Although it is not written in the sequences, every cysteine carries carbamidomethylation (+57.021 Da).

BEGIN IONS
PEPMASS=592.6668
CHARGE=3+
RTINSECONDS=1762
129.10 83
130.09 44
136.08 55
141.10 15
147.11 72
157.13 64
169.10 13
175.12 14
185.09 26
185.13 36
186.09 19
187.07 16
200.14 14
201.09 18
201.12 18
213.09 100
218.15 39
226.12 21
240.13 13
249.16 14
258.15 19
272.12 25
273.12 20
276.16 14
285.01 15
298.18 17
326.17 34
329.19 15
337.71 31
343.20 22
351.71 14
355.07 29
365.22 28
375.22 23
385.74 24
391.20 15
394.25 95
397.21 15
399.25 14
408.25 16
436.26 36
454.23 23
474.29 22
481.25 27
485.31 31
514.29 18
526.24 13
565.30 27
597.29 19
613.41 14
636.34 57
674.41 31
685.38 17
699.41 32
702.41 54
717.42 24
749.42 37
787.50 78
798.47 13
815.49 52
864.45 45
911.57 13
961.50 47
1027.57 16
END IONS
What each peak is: {"y1 +K": 147.11, "y2 +A": 218.15, "y3 +F": 365.22, "y4 +A": 436.26, "y5 +E": 565.30, "y6 +A": 636.34, "y7 +I": 749.42, "y8 +D": 864.45, "y9 +P": 961.50, "y9²⁺": 481.25, "b3 +KNR": 399.25, "b6 +VGF": 702.41, "b6²⁺": 351.71, "b7 +L": 815.49, "b7²⁺": 408.25, "b9 +PD": 1027.57, "b9²⁺": 514.29, "y1-H2O": 129.10, "y1-NH3": 130.09, "y2-H2O": 200.14, "y2-NH3": 201.12, "b2-NH3": 226.12, "b6-NH3": 685.38, "b6-NH3²⁺": 343.20, "b7-NH3": 798.47, "a6": 674.41, "a7": 787.50, "internal AEA": 272.12, "internal LPD": 326.17, "internal PDIA": 397.21, "internal PDIAEA": 597.29}
Putative peptide: KNRVGFLPDIAEAFAK [secure, 99%]
Precursor mass error: +3.1 ppm
Share of listed intensity explained: 54%
Bonds covered: 11 of 15
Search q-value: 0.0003
Neutral mass: 1774.979 Da
Order not fixed by the main ion series: K1-R3, V4-F6

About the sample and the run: The sample comes from Nitrospira moscoviensis. Sample details: strain: M-1; genome: NZ_CP011801.1; material: cells; medium: NOB mineral salts medium with nitrite; setting: membrane bioreactor, steady state; extract: membrane protein fraction (DDM solubilised). Enzymatic digestion was performed using trypsin. The peptides were measured on Q Exactive.